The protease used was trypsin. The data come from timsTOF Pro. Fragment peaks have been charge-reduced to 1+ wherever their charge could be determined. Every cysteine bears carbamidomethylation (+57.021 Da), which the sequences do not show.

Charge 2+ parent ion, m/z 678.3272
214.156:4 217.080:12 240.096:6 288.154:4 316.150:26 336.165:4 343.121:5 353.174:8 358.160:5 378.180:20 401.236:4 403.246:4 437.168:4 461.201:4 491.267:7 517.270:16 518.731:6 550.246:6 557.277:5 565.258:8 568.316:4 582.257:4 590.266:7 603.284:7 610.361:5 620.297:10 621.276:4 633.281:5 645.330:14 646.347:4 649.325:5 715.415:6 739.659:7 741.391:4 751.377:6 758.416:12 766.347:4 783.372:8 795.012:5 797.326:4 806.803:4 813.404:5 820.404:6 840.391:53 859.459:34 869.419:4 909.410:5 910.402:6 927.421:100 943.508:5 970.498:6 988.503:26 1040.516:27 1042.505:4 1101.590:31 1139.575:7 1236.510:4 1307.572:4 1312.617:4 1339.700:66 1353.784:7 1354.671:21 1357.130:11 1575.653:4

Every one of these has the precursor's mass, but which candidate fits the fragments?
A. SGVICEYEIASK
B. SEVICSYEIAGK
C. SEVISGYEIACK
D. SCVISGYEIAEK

C, that is, SEVISGYEIACK. Matches among the b and y ions: 0 for A, 5 for B, 10 for C and 0 for D.

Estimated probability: 0.99
Marked peaks:
  378.18 y3
  491.27 y4
  620.30 y5
  783.37 y6
  840.39 y7
  927.42 y8
  1040.52 y9
  1139.58 y10
  217.08 b2
  316.15 b3
  603.28 y5-NH3
  766.35 y6-NH3
  909.41 y8-H2O
  910.40 y8-NH3
  288.15 a3
  437.17 SGYE internal